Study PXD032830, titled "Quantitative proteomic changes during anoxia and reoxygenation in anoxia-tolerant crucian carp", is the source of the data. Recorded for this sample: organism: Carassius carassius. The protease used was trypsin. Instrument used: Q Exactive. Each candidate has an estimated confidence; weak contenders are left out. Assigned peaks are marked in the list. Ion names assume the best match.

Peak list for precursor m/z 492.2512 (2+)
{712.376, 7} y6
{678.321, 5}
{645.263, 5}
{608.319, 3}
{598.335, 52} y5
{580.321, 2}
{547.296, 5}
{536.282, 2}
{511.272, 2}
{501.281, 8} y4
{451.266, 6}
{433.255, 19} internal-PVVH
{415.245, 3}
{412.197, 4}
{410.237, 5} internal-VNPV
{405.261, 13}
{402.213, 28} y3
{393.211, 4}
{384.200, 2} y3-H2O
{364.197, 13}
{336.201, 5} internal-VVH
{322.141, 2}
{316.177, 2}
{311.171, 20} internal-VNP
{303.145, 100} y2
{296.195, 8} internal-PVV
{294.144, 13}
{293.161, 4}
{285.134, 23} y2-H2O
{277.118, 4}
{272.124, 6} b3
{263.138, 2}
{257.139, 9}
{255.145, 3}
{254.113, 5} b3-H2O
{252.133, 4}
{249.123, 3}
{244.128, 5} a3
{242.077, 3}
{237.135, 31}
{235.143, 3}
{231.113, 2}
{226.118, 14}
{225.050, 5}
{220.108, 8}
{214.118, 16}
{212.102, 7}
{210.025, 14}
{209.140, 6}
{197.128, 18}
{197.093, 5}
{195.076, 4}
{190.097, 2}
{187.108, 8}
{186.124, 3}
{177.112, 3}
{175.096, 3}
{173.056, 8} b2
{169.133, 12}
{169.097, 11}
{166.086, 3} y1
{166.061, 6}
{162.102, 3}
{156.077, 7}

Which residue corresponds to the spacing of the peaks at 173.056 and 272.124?
The step is 99.068; valine (V) has residue mass 99.068 and matches it.

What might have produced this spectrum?
GDVNPVVHF - near certain, 99%

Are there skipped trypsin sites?
No, none.